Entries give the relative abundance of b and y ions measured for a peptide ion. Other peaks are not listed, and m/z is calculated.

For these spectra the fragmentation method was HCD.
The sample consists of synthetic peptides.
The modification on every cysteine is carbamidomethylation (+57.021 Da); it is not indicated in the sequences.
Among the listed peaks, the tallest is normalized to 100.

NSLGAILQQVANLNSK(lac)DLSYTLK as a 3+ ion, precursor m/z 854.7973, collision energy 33
147.113 | 69 <y1>
202.082 | 12 <b2>
260.197 | 10 <y2>
315.166 | 14 <b3>
361.245 | 8 <y3>
443.225 | 7 <b5>
520.287 | 32 <y8++>
524.308 | 8 <y4>
556.309 | 13 <b6>
611.340 | 16 <y5>
669.393 | 7 <b7>
724.424 | 24 <y6>
839.451 | 14 <y7>
925.510 | 6 <b9>
1004.042 | 73 <y17++>
1039.567 | 100 <y8>
1126.599 | 29 <y9>
1152.098 | 13 <b21++>
1208.640 | 8 <b22++>
1240.642 | 26 <y10>
1538.806 | 25 <y13>
1893.992 | 14 <y16>

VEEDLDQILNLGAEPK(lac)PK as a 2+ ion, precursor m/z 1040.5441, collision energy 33
147.113 | 8 <y1>
229.118 | 43 <b2>
244.166 | 36 <y2>
358.161 | 14 <b3>
473.188 | 27 <b4>
541.334 | 100 <y4>
670.377 | 15 <y5>
741.414 | 10 <y6>
798.436 | 51 <y7>
829.357 | 9 <b7>
911.520 | 25 <y8>
942.441 | 9 <b8>
1025.563 | 33 <y9>
1138.647 | 50 <y10>
1251.731 | 20 <y11>
1379.789 | 12 <y12>
1494.816 | 11 <y13>

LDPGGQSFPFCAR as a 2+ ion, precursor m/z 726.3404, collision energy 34
175.119 | 43 <y1>
229.118 | 13 <b2>
326.171 | 3 <b3>
383.193 | 7 <b4>
440.214 | 7 <b5>
568.273 | 4 <b6>
655.305 | 100 <b7>

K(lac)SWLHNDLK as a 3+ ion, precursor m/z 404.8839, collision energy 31
147.113 | 85 <y1>
237.621 | 1 <b3++>
260.197 | 100 <y2>
288.155 | 20 <b2>
294.163 | 1 <b4++>
313.666 | 11 <y5++>
362.692 | 5 <b5++>
370.208 | 9 <y6++>
375.224 | 6 <y3>
419.714 | 5 <b6++>
463.248 | 6 <y7++>
474.235 | 15 <b3>
477.227 | 54 <b7++>
489.267 | 14 <y4>
506.764 | 28 <y8++>
533.769 | 1 <b8++>
587.319 | 5 <b4>
626.326 | 40 <y5>
724.378 | 1 <b5>
739.410 | 23 <y6>
925.489 | 1 <y7>
953.448 | 5 <b7>

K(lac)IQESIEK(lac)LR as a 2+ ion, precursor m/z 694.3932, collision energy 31
175.119 | 13 <y1>
288.203 | 10 <y2>
314.207 | 35 <b2>
386.216 | 1 <b6++>
442.266 | 17 <b3>
473.764 | 1 <y7++>
488.319 | 12 <y3>
537.793 | 1 <y8++>
571.309 | 7 <b4>
617.362 | 26 <y4>
658.341 | 3 <b5>
730.446 | 11 <y5>
771.425 | 1 <b6>
817.478 | 37 <y6>
900.467 | 1 <b7>
946.520 | 44 <y7>
1074.579 | 100 <y8>
1187.663 | 18 <y9>
1213.667 | 1 <b9>

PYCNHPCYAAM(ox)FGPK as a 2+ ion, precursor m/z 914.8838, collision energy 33
147.113 | 21 <y1>
244.166 | 81 <y2>
261.123 | 42 <b2>
301.187 | 100 <y3>
448.255 | 63 <y4>
595.291 | 16 <y5>
666.328 | 12 <y6>
737.365 | 9 <y7>
900.428 | 12 <y8>

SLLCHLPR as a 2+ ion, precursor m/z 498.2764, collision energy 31
175.119 | 17 <y1>
201.123 | 100 <b2>
261.661 | 5 <y4++>
272.172 | 20 <y2>
306.152 | 1 <b5++>
314.207 | 6 <b3>
341.676 | 11 <y5++>
385.256 | 12 <y3>
398.218 | 17 <y6++>
454.760 | 8 <y7++>
474.238 | 1 <b4>
522.315 | 21 <y4>
611.297 | 4 <b5>
682.345 | 38 <y5>
724.381 | 2 <b6>
795.429 | 22 <y6>

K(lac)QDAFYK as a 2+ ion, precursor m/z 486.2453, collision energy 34
147.113 | 92 <y1>
310.176 | 100 <y2>
329.182 | 47 <b2>
444.209 | 33 <b3>
457.245 | 34 <y3>
515.246 | 30 <b4>
528.282 | 35 <y4>
643.309 | 73 <y5>
662.314 | 10 <b5>
771.367 | 38 <y6>

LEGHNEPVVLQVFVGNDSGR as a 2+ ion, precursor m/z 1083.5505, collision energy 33
175.119 | 10 <y1>
232.140 | 2 <y2>
319.172 | 28 <y3>
434.199 | 3 <y4>
437.214 | 15 <b4>
551.257 | 23 <b5>
605.264 | 19 <y6>
680.300 | 41 <b6>
704.332 | 10 <y7>
777.353 | 3 <b7>
851.401 | 25 <y8>
876.421 | 7 <b8>
933.977 | 5 <y17++>
950.469 | 15 <y9>
962.487 | 6 <y18++>
975.489 | 10 <b9>
1078.528 | 23 <y10>
1088.573 | 5 <b10>
1191.612 | 37 <y11>
1216.632 | 5 <b11>
1290.680 | 25 <y12>
1315.700 | 4 <b12>
1389.749 | 4 <y13>
1462.769 | 4 <b13>
1486.801 | 100 <y14>
1615.844 | 19 <y15>
1729.887 | 18 <y16>

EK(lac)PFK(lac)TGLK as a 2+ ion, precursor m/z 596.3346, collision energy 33
147.113 | 4 <y1>
260.197 | 1 <y2>
317.218 | 4 <y3>
330.166 | 13 <b2>
418.266 | 13 <y4>
431.755 | 22 <y7++>
531.813 | 2 <y8++>
618.382 | 13 <y5>
765.451 | 12 <y6>
862.503 | 100 <y7>
1062.619 | 1 <y8>

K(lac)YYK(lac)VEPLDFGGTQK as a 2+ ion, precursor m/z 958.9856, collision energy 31
147.113 | 8 <y1>
275.171 | 5 <y2>
364.187 | 100 <b2>
376.219 | 3 <y3>
433.241 | 8 <y4>
490.262 | 18 <y5>
527.250 | 74 <b3>
546.272 | 7 <y10++>
637.330 | 30 <y6>
695.864 | 2 <y12++>
727.366 | 16 <b4>
752.357 | 20 <y7>
777.396 | 4 <y13++>
821.904 | 1 <b13++>
826.435 | 6 <b5>
865.441 | 3 <y8>
955.477 | 3 <b6>
962.494 | 79 <y9>
1091.537 | 38 <y10>
1190.605 | 43 <y11>
1280.641 | 1 <b9>
1390.721 | 13 <y12>
1427.709 | 1 <b10>
1553.785 | 11 <y13>
1716.848 | 6 <y14>

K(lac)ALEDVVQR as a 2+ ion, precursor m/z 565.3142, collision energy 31
175.119 | 46 <y1>
272.160 | 51 <b2>
303.178 | 14 <y2>
385.245 | 45 <b3>
402.246 | 14 <y3>
429.738 | 1 <y7++>
501.314 | 30 <y4>
514.287 | 5 <b4>
616.341 | 31 <y5>
629.314 | 4 <b5>
728.383 | 5 <b6>
745.384 | 46 <y6>
827.451 | 2 <b7>
858.468 | 100 <y7>
929.505 | 41 <y8>
955.509 | 1 <b8>

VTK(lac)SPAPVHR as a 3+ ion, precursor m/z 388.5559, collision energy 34
156.593 | 2 <y2++>
175.119 | 41 <y1>
201.123 | 5 <b2>
206.127 | 1 <y3++>
244.639 | 3 <b4++>
254.653 | 22 <y4++>
290.172 | 2 <y5++>
312.178 | 32 <y2>
338.698 | 3 <y6++>
382.214 | 1 <y7++>
401.239 | 6 <b3>
411.246 | 23 <y3>
488.271 | 21 <b4>
508.299 | 100 <y4>
579.336 | 15 <y5>
656.361 | 1 <b6>
676.389 | 41 <y6>
763.421 | 29 <y7>

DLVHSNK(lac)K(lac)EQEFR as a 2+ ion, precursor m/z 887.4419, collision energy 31
175.119 | 18 <y1>
229.118 | 46 <b2>
322.187 | 26 <y2>
328.187 | 10 <b3>
451.230 | 6 <y3>
465.246 | 42 <b4>
552.278 | 20 <b5>
579.289 | 20 <y4>
598.301 | 1 <b9++>
655.323 | 3 <y9++>
666.321 | 6 <b6>
708.331 | 17 <y5>
723.852 | 100 <y10++>
726.852 | 1 <b11++>
773.386 | 15 <y11++>
829.928 | 8 <y12++>
866.437 | 12 <b7>
908.447 | 45 <y6>
1066.553 | 5 <b8>
1108.563 | 16 <y7>
1195.595 | 6 <b9>
1222.606 | 24 <y8>
1309.638 | 74 <y9>
1323.654 | 3 <b10>
1446.697 | 24 <y10>
1452.697 | 3 <b11>
1545.766 | 3 <y11>
1599.765 | 1 <b12>